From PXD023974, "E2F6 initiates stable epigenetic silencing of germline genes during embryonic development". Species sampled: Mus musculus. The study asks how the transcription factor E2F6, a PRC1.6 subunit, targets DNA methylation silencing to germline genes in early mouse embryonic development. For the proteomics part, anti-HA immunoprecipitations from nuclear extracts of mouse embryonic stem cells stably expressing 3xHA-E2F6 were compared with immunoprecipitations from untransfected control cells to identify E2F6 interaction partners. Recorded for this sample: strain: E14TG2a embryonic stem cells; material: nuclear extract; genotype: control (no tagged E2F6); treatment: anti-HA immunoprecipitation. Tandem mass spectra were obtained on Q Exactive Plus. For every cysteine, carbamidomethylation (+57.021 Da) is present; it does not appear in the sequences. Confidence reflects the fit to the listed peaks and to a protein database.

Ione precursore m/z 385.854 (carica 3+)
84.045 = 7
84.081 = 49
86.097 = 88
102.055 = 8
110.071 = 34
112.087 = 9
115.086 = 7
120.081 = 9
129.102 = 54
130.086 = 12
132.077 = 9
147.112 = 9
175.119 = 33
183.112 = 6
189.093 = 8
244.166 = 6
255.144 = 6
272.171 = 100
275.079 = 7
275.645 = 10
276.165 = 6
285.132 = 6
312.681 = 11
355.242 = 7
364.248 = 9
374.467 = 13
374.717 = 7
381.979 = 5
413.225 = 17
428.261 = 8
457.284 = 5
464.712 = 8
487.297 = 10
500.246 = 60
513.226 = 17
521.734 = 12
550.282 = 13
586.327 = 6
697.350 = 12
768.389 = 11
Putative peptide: LNCAFHHTR
P(correct): 99%
Other contenders: -
Modifications: only the fixed ones
Elemental formula: C49H74N18O13S
Calculated monoisotopic mass: 1154.5403 Da
Species: Mus musculus
Peak labels: 175.119 = y1; 276.165 = y2; 413.225 = y3; 550.282 = y4; 275.645 = y4++; 697.350 = y5; 768.389 = y6; 464.712 = y7++; 521.734 = y8++; 513.226 = y8-NH3++; 86.097 = imm(L/I); 110.071 = imm(H); 112.087 = imm(R-NH3); 120.081 = imm(F)